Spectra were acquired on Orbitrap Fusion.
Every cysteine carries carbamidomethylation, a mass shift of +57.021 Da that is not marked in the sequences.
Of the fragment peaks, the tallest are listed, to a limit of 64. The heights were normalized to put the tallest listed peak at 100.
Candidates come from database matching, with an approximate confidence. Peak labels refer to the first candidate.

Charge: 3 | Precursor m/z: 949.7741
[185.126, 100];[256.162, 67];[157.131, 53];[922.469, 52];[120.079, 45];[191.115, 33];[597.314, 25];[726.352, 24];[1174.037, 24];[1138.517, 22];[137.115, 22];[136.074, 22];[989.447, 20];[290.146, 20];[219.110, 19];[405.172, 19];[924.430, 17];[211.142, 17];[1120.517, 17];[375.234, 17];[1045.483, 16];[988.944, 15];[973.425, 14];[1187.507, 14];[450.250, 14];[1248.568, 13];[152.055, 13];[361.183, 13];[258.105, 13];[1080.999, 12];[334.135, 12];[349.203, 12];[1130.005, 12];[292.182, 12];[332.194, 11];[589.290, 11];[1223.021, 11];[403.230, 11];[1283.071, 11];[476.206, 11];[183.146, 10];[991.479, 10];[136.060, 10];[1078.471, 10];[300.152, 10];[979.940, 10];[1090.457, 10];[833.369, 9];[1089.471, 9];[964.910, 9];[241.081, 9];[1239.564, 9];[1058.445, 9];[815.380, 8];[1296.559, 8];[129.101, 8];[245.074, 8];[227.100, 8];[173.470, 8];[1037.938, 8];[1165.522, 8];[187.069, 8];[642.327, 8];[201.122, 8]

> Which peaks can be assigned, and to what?
- 292.182: y2
- 349.203: y3
- 450.250: y4
- 597.314: y5
- 726.352: y6
- 922.469: y8
- 1089.471: y9
- 973.425: y16++
- 1037.938: y17++
- 1130.005: y19++
- 1187.507: y20++
- 1223.021: y21++
- 1296.559: y22++
- 185.126: b2
- 256.162: b3
- 403.230: b4
- 589.290: b6
- 815.380: b15++
- 137.115: y1-H2O
- 924.430: y16-H3PO4++
- 964.910: y16-NH3++
- 988.944: y17-H3PO4++
- 1045.483: y18-H3PO4++
- 1080.999: y19-H3PO4++
- 1138.517: y20-H3PO4++
- 1174.037: y21-H3PO4++
- 157.131: a2
- 375.234: a4
- 187.069: internal AD
- 191.115: internal AF-CO
- 219.110: internal AF
- 245.074: internal DE
- 258.105: internal ADA
- 290.146: internal AAF
- 300.152: internal DAL
- 334.135: internal FAD
- 361.183: internal AAFA
- 405.172: internal AFAD
- 120.079: F immonium
- 989.447: y17-H3PO4++ isotope
- 1090.457: y9 isotope

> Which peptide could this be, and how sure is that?
- LAAFADALEFADEEK(+8)ES(ph)PVEFTGHK(+8) | 99%

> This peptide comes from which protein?
Polynucleotide 5'-hydroxyl-kinase NOL9 (NOL9, Q5SY16), residues 471 to 495.

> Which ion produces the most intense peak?
Ion: b2. m/z: 185.126. Corresponds to the first 2 residues (LA), charge 1+.